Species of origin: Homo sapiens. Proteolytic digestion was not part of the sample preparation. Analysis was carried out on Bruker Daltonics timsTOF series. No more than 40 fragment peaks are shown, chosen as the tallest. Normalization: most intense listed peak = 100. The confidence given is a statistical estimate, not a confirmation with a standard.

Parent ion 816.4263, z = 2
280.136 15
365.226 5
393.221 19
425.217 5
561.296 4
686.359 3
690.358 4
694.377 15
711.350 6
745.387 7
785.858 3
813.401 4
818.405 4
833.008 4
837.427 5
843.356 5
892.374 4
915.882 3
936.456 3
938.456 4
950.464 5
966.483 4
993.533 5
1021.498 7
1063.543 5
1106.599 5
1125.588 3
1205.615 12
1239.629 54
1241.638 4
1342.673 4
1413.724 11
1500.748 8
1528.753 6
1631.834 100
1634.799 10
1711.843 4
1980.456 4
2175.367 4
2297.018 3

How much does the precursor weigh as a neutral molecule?
Using (m/z − 1.00728) × 2, the mass is 1630.838 Da.

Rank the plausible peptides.
AAHLPAEFTPAVHASL
Confidence in the match: 0.99
Could also be: none close

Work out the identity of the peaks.
1631.834 parent | 1239.629 y12 | 393.221 b4 | 280.136 b3 | 694.377 y7 | 1205.615 b12 | 1413.724 b14 | 1500.748 b15 | 745.387 y14^2 | 1106.599 b11 | 837.427 b8 | 365.226 a4 | 690.358 b7 | 938.456 b9 | 1342.673 b13 | 561.296 b6

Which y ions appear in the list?
y7, y12 and y14.

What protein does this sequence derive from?
Hemoglobin subunit alpha (HBA1, P69905), residues 111 to 126.